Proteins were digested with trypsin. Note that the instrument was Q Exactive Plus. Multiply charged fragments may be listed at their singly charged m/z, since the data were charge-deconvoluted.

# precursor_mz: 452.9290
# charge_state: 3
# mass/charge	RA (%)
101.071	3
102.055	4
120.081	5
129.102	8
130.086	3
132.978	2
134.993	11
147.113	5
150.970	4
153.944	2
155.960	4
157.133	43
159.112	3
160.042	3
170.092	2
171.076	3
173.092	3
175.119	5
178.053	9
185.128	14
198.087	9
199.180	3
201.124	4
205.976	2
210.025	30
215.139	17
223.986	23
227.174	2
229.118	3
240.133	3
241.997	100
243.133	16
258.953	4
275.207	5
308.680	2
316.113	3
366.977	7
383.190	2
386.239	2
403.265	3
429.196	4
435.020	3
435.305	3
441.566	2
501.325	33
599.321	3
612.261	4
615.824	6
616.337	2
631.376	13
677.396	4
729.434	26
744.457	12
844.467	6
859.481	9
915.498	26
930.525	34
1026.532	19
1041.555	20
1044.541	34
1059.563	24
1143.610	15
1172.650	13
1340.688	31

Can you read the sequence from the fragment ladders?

The precursor sits at m/z 452.9290 with charge 3+, so the neutral mass is 1355.765 Da.

Beginning at water plus a proton (19.018), read the y ions from the C-terminus:
y1 147.113: +128.095 = K
y2 275.207: +128.094 = K
y3 403.265: +128.058 = Q
y5 631.376: +228.111 = a gap that may be D + L/I, or E + V, or M + P (this step gives no order)
y6 744.457: +113.081 = L/I
y7 859.481: +115.024 = D
y8 930.525: +71.044 = A
y9 1059.563: +129.038 = E
y10 1172.650: +113.087 = L/I
Subtracting the last y ion from MH+: 184.12 = a gap that may be A + L/I (this step gives no order)

Combined: (184.12 Da)LEADL(228.111 Da)QKK. These steps give only the mass of each gap. Read L as L or I.

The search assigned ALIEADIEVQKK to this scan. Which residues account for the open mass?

The gap of 184.12 is AL, calculated 184.121.
The gap of 228.111 is EV, calculated 228.111.
Its calculated mass is 1355.766 Da, and the precursor gives 1355.765.

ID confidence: secure
Marked peaks: 101.071: imm Q | 102.055: imm E | 129.102: y1-H2O | 130.086: y1-NH3 | 147.113: y1 | 157.133: a2 | 185.128: b2 | 275.207: y2 | 316.113: internal-EAD | 386.239: y3-NH3 | 403.265: y3 | 429.196: internal-IEAD | 631.376: y5 | 744.457: y6 | 859.481: y7 | 930.525: y8 | 1041.555: y9-H2O | 1059.563: y9 | 1172.650: y10